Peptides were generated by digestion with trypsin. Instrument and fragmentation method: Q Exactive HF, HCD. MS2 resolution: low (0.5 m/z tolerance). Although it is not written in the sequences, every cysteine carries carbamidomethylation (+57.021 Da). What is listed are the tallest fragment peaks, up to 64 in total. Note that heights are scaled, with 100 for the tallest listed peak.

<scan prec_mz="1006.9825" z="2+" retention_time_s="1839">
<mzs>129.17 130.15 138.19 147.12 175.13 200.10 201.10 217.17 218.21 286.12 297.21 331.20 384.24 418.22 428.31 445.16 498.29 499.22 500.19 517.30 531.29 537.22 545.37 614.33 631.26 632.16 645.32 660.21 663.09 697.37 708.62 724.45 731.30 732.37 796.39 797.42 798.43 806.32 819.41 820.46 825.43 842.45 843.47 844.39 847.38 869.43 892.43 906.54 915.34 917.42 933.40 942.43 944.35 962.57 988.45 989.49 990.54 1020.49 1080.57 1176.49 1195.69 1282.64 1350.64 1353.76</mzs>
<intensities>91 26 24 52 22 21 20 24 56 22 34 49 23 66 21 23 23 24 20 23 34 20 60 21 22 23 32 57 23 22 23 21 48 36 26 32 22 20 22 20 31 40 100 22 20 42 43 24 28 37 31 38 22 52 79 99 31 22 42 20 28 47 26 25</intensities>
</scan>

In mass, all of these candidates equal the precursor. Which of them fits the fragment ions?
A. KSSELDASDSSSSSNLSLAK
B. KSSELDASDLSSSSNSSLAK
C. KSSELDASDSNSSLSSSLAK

Best fit: A

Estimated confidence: very high
Matched peaks: 418.22 (y4), 545.37 (b5), 660.21 (b6), 218.21 (y2), 147.12 (y1), 331.20 (y3), 731.30 (b7), 1282.64 (y13), 1080.57 (y11), 531.29 (y5), 645.32 (y6), 933.40 (b9), 1195.69 (y12), 915.34 (b9-H2O), 1353.76 (y14), 906.54 (y9), 517.30 (a5), 819.41 (y8), 286.12 (b3-NH3), 1020.49 (b10), 200.10 (y2-H2O), 1176.49 (b12-H2O)